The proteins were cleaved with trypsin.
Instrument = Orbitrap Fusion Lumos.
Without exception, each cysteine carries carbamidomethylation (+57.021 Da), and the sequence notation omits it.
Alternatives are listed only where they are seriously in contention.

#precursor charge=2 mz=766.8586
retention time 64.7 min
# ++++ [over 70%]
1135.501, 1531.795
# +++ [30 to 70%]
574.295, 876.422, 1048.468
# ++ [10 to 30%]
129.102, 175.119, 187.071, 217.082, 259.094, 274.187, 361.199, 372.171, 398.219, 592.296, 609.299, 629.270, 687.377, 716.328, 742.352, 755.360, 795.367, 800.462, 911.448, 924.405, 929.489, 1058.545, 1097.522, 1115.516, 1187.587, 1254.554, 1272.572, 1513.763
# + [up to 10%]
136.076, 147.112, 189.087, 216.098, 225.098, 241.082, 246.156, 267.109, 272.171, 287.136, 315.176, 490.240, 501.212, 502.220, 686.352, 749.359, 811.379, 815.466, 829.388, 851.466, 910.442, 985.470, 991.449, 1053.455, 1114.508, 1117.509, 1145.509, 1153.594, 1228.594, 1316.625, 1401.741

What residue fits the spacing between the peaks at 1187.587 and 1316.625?
A gap of 129.038 fits glutamate (E), residue mass 129.043.

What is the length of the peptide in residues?
13 residues long.

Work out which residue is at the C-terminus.
R, that is, arginine.

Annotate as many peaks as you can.
mz,ion
175.12,y1
274.19,y2
574.30,y5
687.38,y6
800.46,y7
1058.55,y9
1187.59,y10
1316.63,y11
217.08,b2
189.09,a2

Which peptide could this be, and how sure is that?
SEEEEELLGQDVR - very strong, 99%
Likely co-fragmented peptide: AFVHHYVGEGM[+15.9949]EEGEFSEAR [z=3] - y2 246.16, b5 592.30, y5 609.30, b6 755.36, y7 795.37, b8 911.45, y8 924.41, b10 1097.52